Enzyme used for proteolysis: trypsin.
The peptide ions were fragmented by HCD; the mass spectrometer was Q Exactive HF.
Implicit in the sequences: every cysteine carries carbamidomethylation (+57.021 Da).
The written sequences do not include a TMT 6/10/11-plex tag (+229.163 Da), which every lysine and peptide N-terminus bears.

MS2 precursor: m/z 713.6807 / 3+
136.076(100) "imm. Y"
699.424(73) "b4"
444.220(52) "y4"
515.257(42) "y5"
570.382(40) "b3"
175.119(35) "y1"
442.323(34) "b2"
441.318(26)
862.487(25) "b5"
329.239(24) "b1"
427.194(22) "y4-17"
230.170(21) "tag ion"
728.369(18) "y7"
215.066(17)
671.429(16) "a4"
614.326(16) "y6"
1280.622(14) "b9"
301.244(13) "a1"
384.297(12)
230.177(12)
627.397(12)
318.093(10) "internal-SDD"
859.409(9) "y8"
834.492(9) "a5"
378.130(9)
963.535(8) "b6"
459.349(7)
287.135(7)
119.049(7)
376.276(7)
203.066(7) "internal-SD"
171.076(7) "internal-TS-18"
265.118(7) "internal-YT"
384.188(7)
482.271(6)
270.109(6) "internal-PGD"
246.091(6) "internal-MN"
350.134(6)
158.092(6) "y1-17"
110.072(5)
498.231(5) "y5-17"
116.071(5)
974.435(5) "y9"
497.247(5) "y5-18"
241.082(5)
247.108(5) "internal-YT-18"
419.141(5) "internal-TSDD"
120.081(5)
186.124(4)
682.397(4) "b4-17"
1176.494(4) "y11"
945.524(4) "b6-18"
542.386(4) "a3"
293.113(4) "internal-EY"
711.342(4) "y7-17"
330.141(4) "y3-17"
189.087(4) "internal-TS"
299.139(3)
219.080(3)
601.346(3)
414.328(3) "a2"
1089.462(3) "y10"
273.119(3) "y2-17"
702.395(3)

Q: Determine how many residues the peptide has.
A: A total of 17 residues.

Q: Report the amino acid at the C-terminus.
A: Arginine, i.e. R.

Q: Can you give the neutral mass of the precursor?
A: Taking the proton mass 1.00728 off the m/z and then multiplying by 3 gives 2138.020 Da.

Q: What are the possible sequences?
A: VLQEYTSDDMNVAPGDR
Certainty: 99%

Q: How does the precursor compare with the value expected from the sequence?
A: We calculate m/z 713.6790, so the error is +2.3 ppm.